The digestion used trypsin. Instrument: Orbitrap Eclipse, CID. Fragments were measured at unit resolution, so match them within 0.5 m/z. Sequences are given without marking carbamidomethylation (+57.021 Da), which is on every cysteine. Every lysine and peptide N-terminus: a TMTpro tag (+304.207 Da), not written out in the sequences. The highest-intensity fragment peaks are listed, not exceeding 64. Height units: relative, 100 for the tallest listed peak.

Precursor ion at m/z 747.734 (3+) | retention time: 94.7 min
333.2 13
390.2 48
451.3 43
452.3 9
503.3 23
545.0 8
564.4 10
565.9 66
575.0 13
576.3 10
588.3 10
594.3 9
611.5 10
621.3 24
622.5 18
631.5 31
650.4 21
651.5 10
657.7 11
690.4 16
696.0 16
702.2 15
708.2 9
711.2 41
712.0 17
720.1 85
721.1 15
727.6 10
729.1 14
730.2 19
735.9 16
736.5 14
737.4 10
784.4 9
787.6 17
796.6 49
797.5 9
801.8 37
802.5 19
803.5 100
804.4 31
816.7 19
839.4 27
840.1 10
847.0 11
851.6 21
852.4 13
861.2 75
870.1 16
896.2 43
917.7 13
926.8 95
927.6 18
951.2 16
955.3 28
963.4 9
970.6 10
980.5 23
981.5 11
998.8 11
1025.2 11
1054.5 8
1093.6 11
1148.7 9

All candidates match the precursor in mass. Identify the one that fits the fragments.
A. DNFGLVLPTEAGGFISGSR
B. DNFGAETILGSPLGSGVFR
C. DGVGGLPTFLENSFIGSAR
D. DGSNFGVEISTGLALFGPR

(C)
b and y ions that find a matching peak: 3 for A, 3 for B, 13 for C and 4 for D.

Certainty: firm, 99%
Identified fragments: 333.2 (y(3)+); 390.2 (y(4)+); 503.3 (y(5)+); 650.4 (y(6)+); 737.4 (y(7)+); 851.6 (y(8)+); 980.5 (y(9)+); 1093.6 (y(10)+); 720.1 (y(13)++); 690.4 (b(5)+); 803.5 (b(6)+); 1148.7 (b(9)+); 575.0 (b(9)++); 631.5 (b(10)++); 696.0 (b(11)++); 796.6 (b(13)++); 870.1 (b(14)++); 926.8 (b(15)++); 955.3 (b(16)++); 998.8 (b(17)++); 963.4 (y(9)-NH3+); 565.9 (b(9)-H2O++); 861.2 (b(14)-H2O++); 917.7 (b(15)-H2O++); 1025.2 (b(18)-H2O++); 651.5 (y(6)+ iso1); 804.4 (b(6)+ iso1); 852.4 (y(8)+ iso1); 981.5 (y(9)+ iso1)